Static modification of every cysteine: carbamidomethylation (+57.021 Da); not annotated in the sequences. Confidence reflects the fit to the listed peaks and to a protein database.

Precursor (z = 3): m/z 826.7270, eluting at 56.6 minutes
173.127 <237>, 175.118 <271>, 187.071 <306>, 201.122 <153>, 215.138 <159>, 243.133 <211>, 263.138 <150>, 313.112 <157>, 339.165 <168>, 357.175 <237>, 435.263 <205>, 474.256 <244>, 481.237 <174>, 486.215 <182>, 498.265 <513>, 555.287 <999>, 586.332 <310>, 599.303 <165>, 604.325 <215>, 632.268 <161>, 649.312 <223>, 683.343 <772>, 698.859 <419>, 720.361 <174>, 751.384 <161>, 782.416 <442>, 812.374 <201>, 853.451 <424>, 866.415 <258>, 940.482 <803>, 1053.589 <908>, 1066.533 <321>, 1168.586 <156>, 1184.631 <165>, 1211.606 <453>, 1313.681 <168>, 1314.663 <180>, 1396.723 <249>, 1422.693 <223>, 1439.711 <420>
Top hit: DASGATFTWTPSSGK(+43.01)SAVEGPPER (unlikely, 35%)
Peak identities: y1 175.118 | b2 187.071 | b4-H2O 313.112 | internal AVEG 357.175 | y4-NH3 481.237 | y4 498.265 | y5 555.287 | b7-H2O 632.268 | y14-H2O 1422.693

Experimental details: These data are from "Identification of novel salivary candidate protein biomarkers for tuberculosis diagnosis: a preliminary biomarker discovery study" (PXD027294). The sample was obtained from Homo sapiens. Protease: trypsin. The instrument in this experiment was Q Exactive; ions were fragmented by HCD.